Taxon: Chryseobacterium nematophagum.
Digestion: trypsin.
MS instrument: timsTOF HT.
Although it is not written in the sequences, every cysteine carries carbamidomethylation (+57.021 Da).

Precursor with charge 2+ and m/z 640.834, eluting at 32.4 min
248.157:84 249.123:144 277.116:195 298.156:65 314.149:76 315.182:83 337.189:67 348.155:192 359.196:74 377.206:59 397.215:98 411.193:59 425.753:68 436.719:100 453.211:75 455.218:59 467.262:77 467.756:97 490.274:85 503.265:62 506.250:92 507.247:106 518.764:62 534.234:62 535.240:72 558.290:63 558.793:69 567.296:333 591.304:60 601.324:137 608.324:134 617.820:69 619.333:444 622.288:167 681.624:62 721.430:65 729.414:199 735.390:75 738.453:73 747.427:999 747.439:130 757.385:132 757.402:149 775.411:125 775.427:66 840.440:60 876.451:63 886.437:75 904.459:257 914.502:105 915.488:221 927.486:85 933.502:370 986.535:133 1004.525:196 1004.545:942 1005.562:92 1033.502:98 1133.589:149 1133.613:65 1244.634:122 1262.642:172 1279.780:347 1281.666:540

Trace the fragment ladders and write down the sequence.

The precursor, m/z 640.834 with charge state 2+, has neutral mass 1279.653 Da.

From a start of water plus a proton (19.018), the y ions read from the C-terminal end:
y2 248.157: +229.139 = a gap (could be K + T, in either order)
y3 377.206: +129.049 = E
y4 506.250: +129.044 = E
y5 619.333: +113.083 = L/I
y6 747.427: +128.094 = K
y7 933.502: +186.075 = W
y8 1004.545: +71.043 = A
y9 1133.589: +129.044 = E
The whole peptide (MH+) lies 147.07 above the last y ion, matching F

b series | from N-terminus | start H+ (1.007):
b2 277.116: +276.109 = a gap (could be E + F, in either order)
b3 348.155: +71.039 = A
b4 534.234: +186.079 = W
b6 775.411: +241.177 = a gap (could be K + L/I, in either order)
b7 904.459: +129.048 = E
b8 1033.502: +129.043 = E
Beyond the last b ion, up to the whole peptide (MH+, less water): 229.15 = a gap (could be K + T, in either order)

Sequence with mass gaps: FEAWKLEE(229.139 Da). L is written for L/I.

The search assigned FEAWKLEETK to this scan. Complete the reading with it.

Gap 229.139 -> TK (229.143)
Calculated mass 1279.645 Da; observed 1279.653 Da.

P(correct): 0.99
Fragment matches: [(248.157, "y2"), (377.206, "y3"), (506.250, "y4"), (619.333, "y5"), (747.427, "y6"), (933.502, "y7"), (467.262, "y7++"), (1004.545, "y8"), (1133.589, "y9"), (567.296, "y9++"), (277.116, "b2"), (348.155, "b3"), (534.234, "b4"), (775.411, "b6"), (904.459, "b7"), (1033.502, "b8"), (359.196, "y3-H2O"), (601.324, "y5-H2O"), (729.414, "y6-H2O"), (915.488, "y7-H2O"), (986.535, "y8-H2O"), (558.290, "y9-H2O++"), (558.793, "y9-NH3++"), (757.402, "b6-H2O"), (886.437, "b7-H2O"), (249.123, "a2"), (315.182, "int(WK)")]